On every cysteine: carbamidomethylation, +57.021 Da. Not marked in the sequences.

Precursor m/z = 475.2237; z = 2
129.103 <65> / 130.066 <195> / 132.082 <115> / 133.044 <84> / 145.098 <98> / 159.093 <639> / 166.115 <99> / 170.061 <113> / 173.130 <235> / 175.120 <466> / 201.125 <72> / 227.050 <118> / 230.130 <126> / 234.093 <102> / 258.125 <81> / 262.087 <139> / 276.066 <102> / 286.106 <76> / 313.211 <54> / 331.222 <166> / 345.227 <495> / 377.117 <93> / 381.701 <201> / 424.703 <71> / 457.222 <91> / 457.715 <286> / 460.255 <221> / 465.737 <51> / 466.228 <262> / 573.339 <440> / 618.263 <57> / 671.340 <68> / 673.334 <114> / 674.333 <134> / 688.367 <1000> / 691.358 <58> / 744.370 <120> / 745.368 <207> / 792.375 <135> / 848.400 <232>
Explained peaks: y1 +R = 175.12 | y3 +GL = 345.23 | y4 +D = 460.26 | y5 +L = 573.34 | y6 +D = 688.37 | y7 +C = 848.40 | y7++ = 424.70 | b2 +TC = 262.09 | b3 +D = 377.12 | y6-NH3 = 671.34 | a2 = 234.09 | internal-CD = 276.07 | immonium C(cam) = 133.04
Rank 1: TCDLDGLR
How sure: 99%
Next best: nothing close
Modifications: only the fixed ones | Molecular formula: C37H64N12O15S | Monoisotopic mass: 948.4335 Da | Precursor error: -0.7 ppm | Explained intensity: 47% | Bonds covered: 6 of 7 | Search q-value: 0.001 | From protein: [histone H3]-trimethyl-L-lysine(4) demethylase (LOC113495873, A0A7E5VQQ5) | Taxon: Trichoplusia ni | Measured neutral mass: 948.433 Da | Stretches of unproven order: G6-L7

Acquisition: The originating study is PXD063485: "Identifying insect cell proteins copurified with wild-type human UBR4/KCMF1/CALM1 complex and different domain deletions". Sample: Trichoplusia ni. Sample details: strain: High Five cells; material: purified recombinant human UBR4/KCMF1/CALM1 complex with copurified insect proteins; extract: HisTrap affinity and size-exclusion purification. Enzymatic digestion was performed using trypsin. Spectra from Orbitrap Exploris 480, fragmentation method HCD.